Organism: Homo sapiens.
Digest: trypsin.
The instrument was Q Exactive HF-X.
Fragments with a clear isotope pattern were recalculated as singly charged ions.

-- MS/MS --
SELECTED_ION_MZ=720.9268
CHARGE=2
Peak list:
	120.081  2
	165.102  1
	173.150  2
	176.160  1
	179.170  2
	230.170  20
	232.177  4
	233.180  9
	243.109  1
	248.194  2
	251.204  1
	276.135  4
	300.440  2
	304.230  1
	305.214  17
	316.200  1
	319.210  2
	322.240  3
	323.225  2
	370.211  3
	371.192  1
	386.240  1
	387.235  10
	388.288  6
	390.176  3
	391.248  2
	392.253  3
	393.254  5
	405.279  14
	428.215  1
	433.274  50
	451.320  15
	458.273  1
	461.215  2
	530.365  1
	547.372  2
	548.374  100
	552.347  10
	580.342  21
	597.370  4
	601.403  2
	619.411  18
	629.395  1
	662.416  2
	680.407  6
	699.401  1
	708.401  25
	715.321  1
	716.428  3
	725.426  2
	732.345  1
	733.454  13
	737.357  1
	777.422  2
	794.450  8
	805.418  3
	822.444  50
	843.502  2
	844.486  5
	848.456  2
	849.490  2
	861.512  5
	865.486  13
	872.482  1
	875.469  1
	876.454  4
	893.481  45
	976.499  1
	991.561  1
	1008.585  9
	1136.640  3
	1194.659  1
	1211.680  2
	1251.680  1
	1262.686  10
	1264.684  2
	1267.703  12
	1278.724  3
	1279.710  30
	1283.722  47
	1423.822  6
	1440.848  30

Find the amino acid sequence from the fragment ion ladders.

The precursor appears at m/z 720.9268 with charge 2+; its neutral mass is 1439.839 Da.

y ions read from the C-terminal end; the starting point is water plus a proton (19.018):
y1 451.320: +432.302 = K(+304.21)
y2 548.374: +97.054 = P
y3 619.411: +71.037 = A
y4 733.454: +114.043 = N
y5 861.512: +128.058 = Q
y6 1008.585: +147.073 = F
Subtracting the last y ion from MH+: 432.26 = Q with the terminal +304.21

Series: b; read from: N-terminus; start: a proton (1.007):
b1 433.274: +432.267 = Q with the terminal +304.21
b2 580.342: +147.068 = F
b3 708.401: +128.059 = Q
b4 822.444: +114.043 = N
b5 893.481: +71.037 = A
From: last b ion; to: whole peptide (MH+ - H2O); difference: 529.35 = a gap that could be K(+304.21) + P

Peptide match (+304.21)-QFQNAPK(+304.21); calc. mass 1439.838 Da.

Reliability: confident
Identified fragments:
Imm-F	120.081
int QN	243.109
int FQ	276.135
cleaved tag	305.214
int FQN	390.176
a1	405.279
b1	433.274
y1	451.320
int FQNA	461.215
y2-H2O	530.365
y2	548.374
a2	552.347
b2	580.342
y3-H2O	601.403
y3	619.411
a3	680.407
b3	708.401
y4-NH3	716.428
y4	733.454
a4	794.450
b4-NH3	805.418
b4	822.444
y5-NH3	844.486
y5	861.512
a5	865.486
b5-H2O	875.469
b5-NH3	876.454
b5	893.481
y6-NH3	991.561
y6	1008.585
precursor	1440.848